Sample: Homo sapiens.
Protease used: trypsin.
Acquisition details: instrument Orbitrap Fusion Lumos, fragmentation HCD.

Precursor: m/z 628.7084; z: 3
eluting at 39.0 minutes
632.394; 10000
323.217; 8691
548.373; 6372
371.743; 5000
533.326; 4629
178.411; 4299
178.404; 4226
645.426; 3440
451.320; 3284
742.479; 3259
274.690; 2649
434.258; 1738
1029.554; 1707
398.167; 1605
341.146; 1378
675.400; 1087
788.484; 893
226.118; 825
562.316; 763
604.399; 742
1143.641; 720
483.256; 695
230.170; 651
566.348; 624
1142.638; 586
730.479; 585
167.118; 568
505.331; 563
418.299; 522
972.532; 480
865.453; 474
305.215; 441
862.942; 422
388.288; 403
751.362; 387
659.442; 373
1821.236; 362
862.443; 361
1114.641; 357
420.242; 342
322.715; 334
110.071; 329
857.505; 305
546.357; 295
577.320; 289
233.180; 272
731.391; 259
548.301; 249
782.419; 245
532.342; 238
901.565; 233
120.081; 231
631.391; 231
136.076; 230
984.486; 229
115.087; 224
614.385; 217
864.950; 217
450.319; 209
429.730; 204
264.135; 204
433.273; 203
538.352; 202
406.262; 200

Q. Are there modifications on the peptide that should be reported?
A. Yes, record a TMTpro tag on the N-terminus and a TMTpro tag on K12.

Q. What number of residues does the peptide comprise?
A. The peptide has 12 residues.

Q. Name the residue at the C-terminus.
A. Lysine, written K.

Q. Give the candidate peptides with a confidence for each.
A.
1. (+304.21)-EVVPQDGIPPPK(+304.21) (99%)

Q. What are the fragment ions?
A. 226.118: internal-PQ, 274.690: y2++, 305.215: intact tag, 323.217: y3++, 341.146: internal-PQD, 371.743: y4++, 398.167: internal-PQDG, 406.262: a1, 434.258: b1, 451.320: y1, 505.331: a2, 533.326: b2, 548.373: y2, 604.399: a3, 614.385: b3-H2O, 632.394: b3, 645.426: y3, 742.479: y4, 857.505: b5, 972.532: b6, 1029.554: b7, 1114.641: a8, 1142.638: b8, 1143.641: b8 M+1

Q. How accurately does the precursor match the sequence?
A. The error is +1.1 ppm relative to the theoretical m/z of 628.7077.

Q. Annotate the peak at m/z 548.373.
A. The peak at m/z 548.373 comes from y2, that is, the last 2 residues (PK), charge 1+.

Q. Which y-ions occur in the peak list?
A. y1, y2, y3 and y4.

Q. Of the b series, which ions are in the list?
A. b1, b2, b3, b5, b6, b7 and b8.